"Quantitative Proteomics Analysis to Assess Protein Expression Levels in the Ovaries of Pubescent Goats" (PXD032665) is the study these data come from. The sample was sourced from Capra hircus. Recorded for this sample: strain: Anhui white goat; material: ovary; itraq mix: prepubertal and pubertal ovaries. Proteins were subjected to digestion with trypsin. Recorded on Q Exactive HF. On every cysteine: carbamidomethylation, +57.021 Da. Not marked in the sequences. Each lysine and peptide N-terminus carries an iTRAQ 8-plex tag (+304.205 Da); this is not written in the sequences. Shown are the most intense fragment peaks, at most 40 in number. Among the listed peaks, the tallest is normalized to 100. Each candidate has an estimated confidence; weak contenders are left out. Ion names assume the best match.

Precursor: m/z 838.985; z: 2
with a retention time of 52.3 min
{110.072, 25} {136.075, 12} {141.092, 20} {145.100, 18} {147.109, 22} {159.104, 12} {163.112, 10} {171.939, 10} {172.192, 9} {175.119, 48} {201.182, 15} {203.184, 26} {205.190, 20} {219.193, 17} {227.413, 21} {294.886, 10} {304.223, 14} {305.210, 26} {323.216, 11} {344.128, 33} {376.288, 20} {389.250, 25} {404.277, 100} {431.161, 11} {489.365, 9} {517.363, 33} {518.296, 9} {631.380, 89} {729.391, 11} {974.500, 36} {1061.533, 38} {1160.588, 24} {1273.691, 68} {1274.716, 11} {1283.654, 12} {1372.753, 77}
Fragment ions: 175.119 y1; 305.210 whole tag; 344.128 internal-PMD; 376.288 a1; 389.250 y3; 404.277 b1; 431.161 internal-SPMD; 489.365 a2; 517.363 b2; 518.296 y4; 631.380 y5; 729.391 y6-NH3; 974.500 y8; 1061.533 y9; 1160.588 y10; 1273.691 y11
Peptide matches:
1. VIVSPMDLETIR | probable
Modified residues: only the fixed ones; Formula: C67[13C]7H129N18[15N]O22S; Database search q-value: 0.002; Protein match: Transcription initiation factor TFIID subunit (TAF1, A0A452FDG7); Taxon: Capra hircus; Observed mass: 1675.955 Da; Residues whose order the peaks leave open: P5-D7, T10-I11